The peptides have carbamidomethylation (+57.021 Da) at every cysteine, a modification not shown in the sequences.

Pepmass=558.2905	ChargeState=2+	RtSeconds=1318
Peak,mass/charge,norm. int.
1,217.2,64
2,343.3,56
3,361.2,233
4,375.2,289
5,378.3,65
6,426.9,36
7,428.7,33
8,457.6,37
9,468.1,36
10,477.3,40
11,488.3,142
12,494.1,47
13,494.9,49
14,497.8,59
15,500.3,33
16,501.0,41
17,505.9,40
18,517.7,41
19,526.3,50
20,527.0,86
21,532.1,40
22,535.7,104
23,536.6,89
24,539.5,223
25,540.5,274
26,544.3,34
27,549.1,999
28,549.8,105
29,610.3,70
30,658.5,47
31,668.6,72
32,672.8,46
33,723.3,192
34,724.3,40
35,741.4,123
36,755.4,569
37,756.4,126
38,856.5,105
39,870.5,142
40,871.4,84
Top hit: SGDTPVAIAER
Match probability: 99%
Other candidates: none in contention
Error: +4.1 ppm | Matched intensity: 62% | Bond coverage: 5 of 10 | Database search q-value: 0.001 | Protein's organism: Trypanosoma brucei
Interpreted peaks: b4-H2O 343.3; b4 361.2; y3 375.2; y7++ 378.3; y4 488.3; p-H2O++ 549.1; b7-H2O 610.3; y6 658.5; b8-H2O 723.3; b8-H2O isotope 724.3; b8 741.4; y7 755.4; y7 isotope 756.4; y8 856.5

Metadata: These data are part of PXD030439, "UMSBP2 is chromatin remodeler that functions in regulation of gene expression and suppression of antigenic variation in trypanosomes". The biological material was derived from Trypanosoma brucei. Cell lysate passed over TbUMSBP2 affinity column; high-salt eluates separated by SDS-PAGE, bands excised and trypsin-digested; peptides analysed by LC-MS/MS on LTQ Orbitrap. Recorded for this sample: material: cell lysate; treatment: affinity pull-down with TbUMSBP2 bait; extract: high-salt eluate, SDS-PAGE gel band, tryptic digest. The enzyme used for digestion was trypsin. The instrument was LTQ Orbitrap, and the fragmentation method was CID. Low-resolution MS/MS; allow 0.5 m/z on fragment masses.